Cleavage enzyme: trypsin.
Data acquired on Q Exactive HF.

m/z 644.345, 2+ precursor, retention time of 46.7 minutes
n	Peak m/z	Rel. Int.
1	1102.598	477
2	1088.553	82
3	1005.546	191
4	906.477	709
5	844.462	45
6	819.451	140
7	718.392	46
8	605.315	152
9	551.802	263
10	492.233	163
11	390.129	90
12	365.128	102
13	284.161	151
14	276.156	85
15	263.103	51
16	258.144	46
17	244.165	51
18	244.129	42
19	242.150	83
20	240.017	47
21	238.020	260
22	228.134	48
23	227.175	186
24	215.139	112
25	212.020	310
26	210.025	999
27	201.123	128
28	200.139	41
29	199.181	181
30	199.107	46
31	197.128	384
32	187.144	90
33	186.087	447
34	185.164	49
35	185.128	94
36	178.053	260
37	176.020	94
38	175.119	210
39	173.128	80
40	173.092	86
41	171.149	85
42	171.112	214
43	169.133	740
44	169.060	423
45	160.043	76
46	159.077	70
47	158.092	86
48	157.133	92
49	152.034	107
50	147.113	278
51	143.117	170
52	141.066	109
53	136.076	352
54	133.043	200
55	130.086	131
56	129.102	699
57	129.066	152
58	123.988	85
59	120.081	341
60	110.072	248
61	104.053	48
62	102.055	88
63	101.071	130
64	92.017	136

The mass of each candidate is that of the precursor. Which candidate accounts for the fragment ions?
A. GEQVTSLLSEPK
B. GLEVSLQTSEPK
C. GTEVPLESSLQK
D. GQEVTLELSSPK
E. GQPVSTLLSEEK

The answer is E.

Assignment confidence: 99%
Annotation: y1 at 147.113; y2 at 276.156; y4 at 492.233; y5 at 605.315; y6 at 718.392; y7 at 819.451; y8 at 906.477; y9 at 1005.546; y10 at 1102.598; y10²⁺ at 551.802; b2 at 186.087; y1-H2O at 129.102; y1-NH3 at 130.086; y2-H2O at 258.144; b2-NH3 at 169.060; a2 at 158.092; PVS internal at 284.161; imm. Q at 101.071; imm. E at 102.055